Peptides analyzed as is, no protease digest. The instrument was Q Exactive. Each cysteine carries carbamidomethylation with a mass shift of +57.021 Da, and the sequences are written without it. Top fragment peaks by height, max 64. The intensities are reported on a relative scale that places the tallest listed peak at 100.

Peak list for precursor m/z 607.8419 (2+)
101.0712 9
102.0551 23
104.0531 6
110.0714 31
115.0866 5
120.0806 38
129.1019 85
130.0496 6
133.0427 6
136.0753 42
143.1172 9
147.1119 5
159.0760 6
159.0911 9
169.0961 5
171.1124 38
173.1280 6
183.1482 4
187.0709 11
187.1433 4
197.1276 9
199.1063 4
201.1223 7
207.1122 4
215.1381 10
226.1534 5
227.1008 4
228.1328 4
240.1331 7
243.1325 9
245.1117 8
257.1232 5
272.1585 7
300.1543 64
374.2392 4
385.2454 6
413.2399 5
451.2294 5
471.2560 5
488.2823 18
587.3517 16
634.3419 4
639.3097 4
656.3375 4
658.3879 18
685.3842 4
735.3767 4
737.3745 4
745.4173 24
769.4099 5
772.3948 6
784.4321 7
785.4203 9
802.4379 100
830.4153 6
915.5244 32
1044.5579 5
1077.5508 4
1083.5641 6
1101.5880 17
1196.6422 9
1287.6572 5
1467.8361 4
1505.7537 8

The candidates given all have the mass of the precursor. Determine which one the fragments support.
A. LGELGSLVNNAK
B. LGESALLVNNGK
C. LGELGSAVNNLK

Option C.

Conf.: 0.99
Fragment ions: Imm-E at 102.0551 | y1-18 at 129.1019 | a2 at 143.1172 | y1 at 147.1119 | int SA at 159.0760 | b2 at 171.1124 | int GE at 187.0709 | int EL-28 at 215.1381 | int NL at 228.1328 | int EL at 243.1325 | a3 at 272.1585 | b3 at 300.1543 | y3 at 374.2392 | a4 at 385.2454 | b4 at 413.2399 | y4-17 at 471.2560 | y4 at 488.2823 | y5 at 587.3517 | y6 at 658.3879 | y7 at 745.4173 | y8-18 at 784.4321 | y8-17 at 785.4203 | y8 at 802.4379 | y9 at 915.5244 | y10 at 1044.5579 | y11-18 at 1083.5641 | y11 at 1101.5880